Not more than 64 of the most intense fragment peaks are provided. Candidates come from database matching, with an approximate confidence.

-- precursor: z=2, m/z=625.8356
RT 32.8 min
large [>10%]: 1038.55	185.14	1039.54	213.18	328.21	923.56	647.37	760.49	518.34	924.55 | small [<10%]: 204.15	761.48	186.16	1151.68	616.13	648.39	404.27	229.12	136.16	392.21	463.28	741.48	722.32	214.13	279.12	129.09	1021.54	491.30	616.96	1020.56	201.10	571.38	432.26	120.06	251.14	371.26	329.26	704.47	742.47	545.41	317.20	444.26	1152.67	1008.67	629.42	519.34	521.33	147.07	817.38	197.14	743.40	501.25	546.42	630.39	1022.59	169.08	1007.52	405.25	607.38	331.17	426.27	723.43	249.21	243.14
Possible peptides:
* VIDYIENSIGK	99%
Theoretical neutral mass: 1249.6554 Da | Explained intensity: 78% | Bonds covered: 10 of 10 | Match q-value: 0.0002 | Taxon: Ruminiclostridium cellulolyticum | Neutral mass: 1249.657 Da | Order not fixed by the main ion series: none
Identified fragments: y9 at 1038.55, a2 at 185.14, y9+i at 1039.54, b2 at 213.18, b3 at 328.21, y8 at 923.56, y6 at 647.37, y7 at 760.49, y5 at 518.34, y8+i at 924.55, y2 at 204.15, y7+i at 761.48, y10 at 1151.68, y6+i at 648.39, y4 at 404.27, Imm-Y at 136.16, a4 at 463.28, y1-H2O at 129.09, y9-NH3 at 1021.54, b4 at 491.30, y9-H2O at 1020.56, y3 at 317.20, y10+i at 1152.67, y6-H2O at 629.42, y5+i at 519.34, y1 at 147.07, y5-NH3 at 501.25, y9-NH3+i at 1022.59, y4+i at 405.25

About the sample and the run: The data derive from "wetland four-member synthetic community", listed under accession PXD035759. Conditions of this sample: organism: Ruminiclostridium cellulolyticum + Desulfovibrio vulgaris + Methanospirillum hungatei + Methanosaeta concilii; strain: H10 + Hildenborough + JF-1 + GP6; material: cells (quad-culture cell pellet); medium: modified VM medium with 10 g/L cellulose. Protein digestion was performed with trypsin. How were the spectra acquired? On LTQ Orbitrap Elite, using HCD. Fragment masses are of low resolution, good to about 0.5 m/z.